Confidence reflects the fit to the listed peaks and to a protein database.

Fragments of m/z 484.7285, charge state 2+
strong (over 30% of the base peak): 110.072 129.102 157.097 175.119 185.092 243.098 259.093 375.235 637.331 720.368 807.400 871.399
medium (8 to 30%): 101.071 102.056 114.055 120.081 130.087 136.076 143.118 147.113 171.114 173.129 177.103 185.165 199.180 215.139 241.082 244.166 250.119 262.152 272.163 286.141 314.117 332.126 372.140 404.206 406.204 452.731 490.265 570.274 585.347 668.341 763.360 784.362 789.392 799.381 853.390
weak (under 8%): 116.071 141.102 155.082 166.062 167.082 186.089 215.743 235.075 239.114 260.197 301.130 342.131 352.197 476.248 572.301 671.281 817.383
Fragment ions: 120.081 -> immonium F; 157.097 -> a_2; 167.082 -> b_2-H2O; 175.119 -> y_1; 185.092 -> b_2; 262.152 -> y_2; 314.117 -> b_3-H2O; 332.126 -> b_3; 375.235 -> y_3; 452.731 -> precursor-CH4SO++; 490.265 -> y_4; 637.331 -> y_5; 720.368 -> y_6-CH4SO; 784.362 -> y_6; 807.400 -> y_7-CH4SO; 853.390 -> y_7-H2O; 871.399 -> y_7
Top candidate: PSM(+15.99)FDISR (secure, 99%)
Theoretical neutral mass: 967.4433 Da
Precursor mass error: -0.9 ppm
Matched intensity: 46%
Measured neutral mass: 967.442 Da
Order not fixed by the main ion series: none

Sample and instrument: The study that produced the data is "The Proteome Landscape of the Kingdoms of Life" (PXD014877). Proteins were proteolysed with trypsin. Which instrument and fragmentation? Q Exactive and HCD.